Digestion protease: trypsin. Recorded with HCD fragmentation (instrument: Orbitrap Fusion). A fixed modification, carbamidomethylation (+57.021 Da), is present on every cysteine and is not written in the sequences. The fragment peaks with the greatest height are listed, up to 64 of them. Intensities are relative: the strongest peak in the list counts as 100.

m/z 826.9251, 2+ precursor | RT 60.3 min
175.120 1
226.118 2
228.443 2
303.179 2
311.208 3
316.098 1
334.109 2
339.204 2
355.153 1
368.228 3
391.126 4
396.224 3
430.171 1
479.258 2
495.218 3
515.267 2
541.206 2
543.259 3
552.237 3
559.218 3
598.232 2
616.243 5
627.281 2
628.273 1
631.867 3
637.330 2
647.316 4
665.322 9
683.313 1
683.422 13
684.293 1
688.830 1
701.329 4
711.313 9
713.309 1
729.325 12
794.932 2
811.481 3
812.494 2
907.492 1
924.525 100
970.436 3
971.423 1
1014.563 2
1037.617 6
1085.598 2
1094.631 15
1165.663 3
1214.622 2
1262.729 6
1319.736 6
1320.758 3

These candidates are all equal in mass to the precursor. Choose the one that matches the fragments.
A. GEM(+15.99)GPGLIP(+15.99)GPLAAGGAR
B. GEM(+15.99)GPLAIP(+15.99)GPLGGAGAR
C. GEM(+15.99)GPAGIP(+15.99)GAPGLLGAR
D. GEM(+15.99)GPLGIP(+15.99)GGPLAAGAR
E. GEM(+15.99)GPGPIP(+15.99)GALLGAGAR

Result: C, GEM(+15.99)GPAGIP(+15.99)GAPGLLGAR. How many b and y ions match? 8 for A, 8 for B, 17 for C, 8 for D and 8 for E.

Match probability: 90%
Fragment annotation: 175.120 [y1], 226.118 [int. GPA], 303.179 [y3], 316.098 [b3-H2O], 334.109 [b3], 339.204 [int. PAGI], 391.126 [b4], 495.218 [b6-CH4SO], 541.206 [b6-H2O], 559.218 [b6], 598.232 [b7-H2O], 616.243 [b7], 631.867 [y14 2+], 683.422 [y7], 701.329 [a8], 711.313 [b8-H2O], 729.325 [b8], 794.932 [precursor-CH4SO 2+], 811.481 [y9], 907.492 [y10-NH3], 924.525 [y10], 970.436 [b11], 1037.617 [y11], 1094.631 [y12], 1165.663 [y13], 1262.729 [y14], 1319.736 [y15]